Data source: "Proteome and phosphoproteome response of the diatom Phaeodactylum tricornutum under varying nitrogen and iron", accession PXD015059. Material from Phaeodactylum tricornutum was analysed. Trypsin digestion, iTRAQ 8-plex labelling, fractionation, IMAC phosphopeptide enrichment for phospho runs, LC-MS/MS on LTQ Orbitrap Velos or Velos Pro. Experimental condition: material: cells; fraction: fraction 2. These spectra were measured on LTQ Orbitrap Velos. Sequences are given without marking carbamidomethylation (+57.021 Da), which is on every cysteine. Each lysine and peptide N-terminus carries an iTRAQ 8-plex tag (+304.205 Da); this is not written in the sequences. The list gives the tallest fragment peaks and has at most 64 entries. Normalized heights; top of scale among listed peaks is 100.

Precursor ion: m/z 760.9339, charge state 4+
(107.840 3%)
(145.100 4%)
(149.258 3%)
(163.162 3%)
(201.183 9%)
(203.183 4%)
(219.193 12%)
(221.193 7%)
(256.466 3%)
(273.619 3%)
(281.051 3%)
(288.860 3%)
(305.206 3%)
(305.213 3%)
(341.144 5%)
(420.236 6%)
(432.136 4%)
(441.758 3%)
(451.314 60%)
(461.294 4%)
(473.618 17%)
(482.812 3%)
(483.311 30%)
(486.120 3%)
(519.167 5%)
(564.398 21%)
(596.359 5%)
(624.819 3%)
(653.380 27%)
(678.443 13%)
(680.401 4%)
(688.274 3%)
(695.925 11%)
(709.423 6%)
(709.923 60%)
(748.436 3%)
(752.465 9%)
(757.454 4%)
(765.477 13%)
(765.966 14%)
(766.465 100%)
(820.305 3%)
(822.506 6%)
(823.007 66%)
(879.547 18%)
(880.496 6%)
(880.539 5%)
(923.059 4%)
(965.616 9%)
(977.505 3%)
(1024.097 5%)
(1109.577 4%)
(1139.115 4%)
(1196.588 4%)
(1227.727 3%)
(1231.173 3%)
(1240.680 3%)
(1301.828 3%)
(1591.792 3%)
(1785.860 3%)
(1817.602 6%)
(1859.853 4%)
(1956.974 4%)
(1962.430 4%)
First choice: DLKPENLLLLSSDNDSNIK
How sure: 99%
PTMs: only the fixed ones
Molecular formula: C112[13C]21H226N33[15N]3O43
Monoisotopic mass: 3039.7220 Da
Bond coverage: 16 of 18
Assigned peaks:
ion	m/z
y1	451.314
y2	564.398
y3	678.443
y4	765.477
y5	880.496
y7	1109.577
y8	1196.588
b1	420.236
b3	965.616
b3 2+	483.311
b5 2+	596.359
b6 2+	653.380
b7 2+	709.923
b8 2+	766.465
b9 2+	823.007
b10 2+	879.547
b11 2+	923.059
b13 2+	1024.097
y4-NH3	748.436
y6-NH3	977.505
b8-H2O 2+	757.454
internal PEN	341.144
internal SDND	432.136
internal PENLLL	680.401
tag ion	305.213